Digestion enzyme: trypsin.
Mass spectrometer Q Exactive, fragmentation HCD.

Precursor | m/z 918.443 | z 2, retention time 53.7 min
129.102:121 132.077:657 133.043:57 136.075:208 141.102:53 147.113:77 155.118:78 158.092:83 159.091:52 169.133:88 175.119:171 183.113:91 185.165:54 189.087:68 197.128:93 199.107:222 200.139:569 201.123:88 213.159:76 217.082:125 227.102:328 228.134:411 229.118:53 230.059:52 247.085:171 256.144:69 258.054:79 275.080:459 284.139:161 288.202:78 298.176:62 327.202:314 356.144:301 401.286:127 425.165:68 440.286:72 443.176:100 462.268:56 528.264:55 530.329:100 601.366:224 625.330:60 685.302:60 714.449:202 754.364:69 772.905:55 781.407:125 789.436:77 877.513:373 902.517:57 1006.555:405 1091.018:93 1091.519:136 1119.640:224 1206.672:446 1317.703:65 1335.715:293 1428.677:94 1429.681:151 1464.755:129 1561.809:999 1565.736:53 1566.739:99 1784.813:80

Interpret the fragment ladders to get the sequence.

The precursor m/z of 918.443 at charge 2+ translates to a neutral mass of 1834.871 Da.

y ladder (C-terminus first), start = water + proton (19.018):
y1 175.119: +156.101 = R
y2 288.202: +113.083 = L/I
y3 401.286: +113.084 = L/I
y4 530.329: +129.043 = E
y5 601.366: +71.037 = A
y6 714.449: +113.083 = L/I
y7 877.513: +163.064 = Y
y8 1006.555: +129.042 = E
y9 1119.640: +113.085 = L/I
y10 1206.672: +87.032 = S
y11 1335.715: +129.043 = E
y12 1464.755: +129.040 = E
y13 1561.809: +97.054 = P
Step from the last y ion to MH+: 274.07 = a mass that would fit C(+57.02) + N

Result: [gap 274.07]PEESLEYLAELLR, incomplete where a mass is shown. Read L as L or I.

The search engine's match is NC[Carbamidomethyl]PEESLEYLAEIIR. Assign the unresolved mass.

NC[Carbamidomethyl] weighs 274.074, for the gap of 274.07.
Whole peptide: calculated 1834.877 Da, measured 1834.871.

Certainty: 99%
Peak annotations: 133.043: imm. C(cam); 136.075: imm. Y; 158.092: y1-NH3; 175.119: y1; 183.113: int. SL-H2O; 189.087: int. ES-CO; 199.107: int. PE-CO; 201.123: int. SL; 217.082: int. ES; 227.102: int. PE; 247.085: a2; 258.054: b2-NH3; 275.080: b2; 288.202: y2; 356.144: int. PEE; 401.286: y3; 443.176: int. PEES; 530.329: y4; 601.366: y5; 685.302: int. PEESLE; 714.449: y6; 781.407: y13^2; 877.513: y7; 1006.555: y8; 1119.640: y9; 1206.672: y10; 1317.703: y11-H2O; 1335.715: y11; 1464.755: y12; 1561.809: y13